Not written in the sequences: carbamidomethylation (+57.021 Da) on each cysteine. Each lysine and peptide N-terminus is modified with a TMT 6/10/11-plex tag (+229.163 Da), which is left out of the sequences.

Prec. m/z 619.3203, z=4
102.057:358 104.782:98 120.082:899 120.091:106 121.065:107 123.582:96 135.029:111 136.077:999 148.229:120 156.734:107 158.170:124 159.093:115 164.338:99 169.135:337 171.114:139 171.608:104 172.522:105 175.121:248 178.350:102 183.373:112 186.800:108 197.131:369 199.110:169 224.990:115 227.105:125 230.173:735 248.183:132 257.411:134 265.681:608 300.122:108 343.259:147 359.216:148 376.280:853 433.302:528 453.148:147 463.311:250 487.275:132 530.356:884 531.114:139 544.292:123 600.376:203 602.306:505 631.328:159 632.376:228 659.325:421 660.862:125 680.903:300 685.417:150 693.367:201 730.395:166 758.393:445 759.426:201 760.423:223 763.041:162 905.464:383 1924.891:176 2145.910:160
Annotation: immonium E (102.06) | immonium F (120.08) | immonium Y (136.08) | internal-PV-CO (169.14) | internal-PV (197.13) | cleaved tag (230.17) | y3^2 (265.68) | b1 (359.22) | y1 (376.28) | y2 (433.30) | internal-CEY (453.15) | b3 (487.28) | y3 (530.36) | b4 (602.31) | a5 (631.33) | b5 (659.33) | a6 (730.40) | b6 (758.39) | b7 (905.46)
Candidate peptides: {"EAGDGVFECEYYPVVPGK": "firm, 99%"}
Monoisotopic mass: 2473.2241 Da
Share of listed intensity explained: 62%
Cleavages seen: 9 of 17
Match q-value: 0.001
Order not shown by the fragments: A2-G3, E8-V15

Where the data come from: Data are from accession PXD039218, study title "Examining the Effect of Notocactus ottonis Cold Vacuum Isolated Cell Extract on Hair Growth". Experimental condition: organism: Mus musculus; material: skin; treatment: vehicle (propylene glycol, ethanol, water); time: 1 week; fraction: 4. Digestion enzyme: trypsin. Spectra were acquired by HCD fragmentation; the instrument was Q Exactive.